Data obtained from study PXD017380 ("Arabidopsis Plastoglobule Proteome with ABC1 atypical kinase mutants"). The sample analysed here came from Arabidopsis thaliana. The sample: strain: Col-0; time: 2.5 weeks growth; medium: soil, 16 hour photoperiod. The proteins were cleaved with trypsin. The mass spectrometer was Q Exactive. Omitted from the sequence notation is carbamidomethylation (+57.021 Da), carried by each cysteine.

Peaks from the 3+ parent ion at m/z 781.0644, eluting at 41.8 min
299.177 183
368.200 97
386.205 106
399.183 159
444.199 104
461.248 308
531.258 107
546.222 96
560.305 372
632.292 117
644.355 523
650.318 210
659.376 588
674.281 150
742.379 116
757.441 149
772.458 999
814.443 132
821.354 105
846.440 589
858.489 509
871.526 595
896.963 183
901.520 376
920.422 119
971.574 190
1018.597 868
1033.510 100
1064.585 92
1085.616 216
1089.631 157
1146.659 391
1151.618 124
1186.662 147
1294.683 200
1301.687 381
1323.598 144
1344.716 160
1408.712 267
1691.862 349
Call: NLASYTPSVDM(ox)GAFVIVVNAEK (prob. 0.99)
PTMs: oxidation on M11
Molecular formula: C104H165N25O34S
Explained intensity: 60%
Bond coverage: 12 of 21
From protein: Large ribosomal subunit protein uL13c (RPL13, Q9SYL9)
Observed mass: 2340.171 Da
Assignments: 560.305: y5, 659.376: y6, 772.458: y7, 871.526: y8, 1018.597: y9, 1089.631: y10, 1146.659: y11, 1408.712: y13, 1691.862: y16, 846.440: y16²⁺, 896.963: y17²⁺, 299.177: b3, 386.205: b4, 650.318: b6, 1323.598: b13, 1344.716: y13-CH4SO, 814.443: y16-CH4SO²⁺, 531.258: b5-H2O, 546.222: internal PSVDM(ox)